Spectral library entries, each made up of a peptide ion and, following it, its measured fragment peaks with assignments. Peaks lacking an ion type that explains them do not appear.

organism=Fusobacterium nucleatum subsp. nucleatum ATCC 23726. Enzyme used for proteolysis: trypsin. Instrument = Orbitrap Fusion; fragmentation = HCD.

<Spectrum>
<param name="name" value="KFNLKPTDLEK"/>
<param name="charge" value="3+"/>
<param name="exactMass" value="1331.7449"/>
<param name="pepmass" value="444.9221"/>
<moz>129.10 702.37 314.14 147.11 373.19 120.08 130.09 605.32 389.24 258.15 427.22 556.26 504.27 276.16 486.27 475.30 351.69 684.35 259.15 375.20 503.30 296.12</moz>
<i>10000 4756 2290 2053 1990 1909 1720 1515 1238 1093 1043 1034 963 936 869 858 856 777 706 620 532 530</i>
<assignment>"y1-18" "y6" "internal-PTD" "y1" "b3-17" "immonium F" "y1-17" "y5" "y3" "y2-18" "internal-PTDL" "internal-PTDLE" "y4" "y2" "b4-17" "a4" "y6(2+)" "y6-18" "b2-17" "internal-FNL" "b4" "internal-PTD-18"</assignment>
</Spectrum>
Match confidence: almost certain

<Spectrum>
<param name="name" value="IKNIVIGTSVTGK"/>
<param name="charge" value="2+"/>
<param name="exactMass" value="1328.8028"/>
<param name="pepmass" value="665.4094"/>
<moz>129.10 147.11 861.50 762.43 649.35 1088.62 356.23 242.19 305.18</moz>
<i>10000 3576 3139 3068 2730 2399 2043 1782 1513</i>
<assignment>"y1-18" "y1" "y9" "y8" "y7" "y11" "b3" "b2" "y3"</assignment>
</Spectrum>
Match confidence: almost certain

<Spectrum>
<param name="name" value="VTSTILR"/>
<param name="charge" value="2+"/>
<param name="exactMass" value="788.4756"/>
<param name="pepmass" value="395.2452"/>
<moz>86.10 175.12 589.37 690.42 173.13 271.18 158.09 288.20</moz>
<i>10000 5548 4449 2255 2240 1302 1255 1056</i>
<assignment>"immonium L/I" "y1" "y5" "y6" "a2" "y2-17" "y1-17" "y2"</assignment>
</Spectrum>
Match confidence: highly likely

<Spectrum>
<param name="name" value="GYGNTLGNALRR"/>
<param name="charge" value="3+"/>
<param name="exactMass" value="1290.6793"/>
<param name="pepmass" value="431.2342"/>
<moz>136.08 193.10 536.31 669.38 175.12 527.80 172.07 343.71 273.12 450.77 400.25 221.09 686.41 782.46 255.11 507.80 612.36 527.30 498.31 427.28 799.49 314.19 216.10</moz>
<i>10000 9961 6152 3396 2394 1532 1456 1375 1332 1317 1309 1071 974 966 788 782 638 595 559 395 331 315 297</i>
<assignment>"immonium Y" "a2" "y10(2+)" "y6-17" "y1" "y10-17(2+)" "internal-GN" "y6(2+)" "internal-GNT" "y8(2+)" "y7(2+)" "b2" "y6" "y7-17" "internal-GNT-18" "y9(2+)" "y5-17" "y10-18(2+)" "y4-17" "y3-17" "y7" "y2-17" "internal-NT"</assignment>
</Spectrum>
Match confidence: almost certain

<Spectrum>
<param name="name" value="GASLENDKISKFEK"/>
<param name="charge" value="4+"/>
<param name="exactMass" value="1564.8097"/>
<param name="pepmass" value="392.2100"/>
<moz>638.36 423.23 147.11 751.45 258.15 276.16 610.33 619.33 554.81 620.35 546.29 492.25 879.55 551.32 363.20 476.29</moz>
<i>10000 7981 7967 7178 5673 4117 3362 2713 2397 2384 2207 2194 2150 1752 1513 1480</i>
<assignment>"y5" "y3" "y1" "y6" "y2-18" "y2" "y10-18(2+)" "y10(2+)" "y9(2+)" "y5-18" "y9-17(2+)" "internal-SKFE" "y7" "y4" "internal-SKF" "internal-ISKF"</assignment>
</Spectrum>
Match confidence: almost certain